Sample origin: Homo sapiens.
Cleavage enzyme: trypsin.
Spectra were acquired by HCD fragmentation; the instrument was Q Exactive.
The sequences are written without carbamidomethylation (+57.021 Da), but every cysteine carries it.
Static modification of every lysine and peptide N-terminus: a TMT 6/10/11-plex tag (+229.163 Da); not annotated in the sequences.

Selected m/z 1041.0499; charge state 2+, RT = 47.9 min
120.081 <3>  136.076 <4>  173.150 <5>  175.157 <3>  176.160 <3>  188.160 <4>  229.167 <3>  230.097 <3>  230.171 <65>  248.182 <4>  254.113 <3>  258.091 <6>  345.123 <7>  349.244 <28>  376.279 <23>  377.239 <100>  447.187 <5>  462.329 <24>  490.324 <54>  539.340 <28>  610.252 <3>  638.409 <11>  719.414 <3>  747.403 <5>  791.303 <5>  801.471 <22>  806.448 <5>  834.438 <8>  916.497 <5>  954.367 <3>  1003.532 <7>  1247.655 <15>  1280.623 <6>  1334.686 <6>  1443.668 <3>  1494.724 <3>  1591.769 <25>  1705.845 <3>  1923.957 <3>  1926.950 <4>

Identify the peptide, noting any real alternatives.
1) FIPCSPFSDYVYK [near certain]

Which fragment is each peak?
b1	377.24
intact tag	230.17
b2	490.32
y2	539.34
a1	349.24
y11	1591.77
a2	462.33
y1	376.28
y4	801.47
y8	1247.66
y3	638.41
b5	834.44
y6	1003.53
internal PCS	345.12
internal PC	258.09
b9	1280.62
y9	1334.69
internal PFSD	447.19
y5	916.50
a5	806.45
b4	747.40
Y immonium	136.08
F immonium	120.08
a4	719.41
internal PFSDY	610.25
internal PC-CO	230.10
y10	1494.72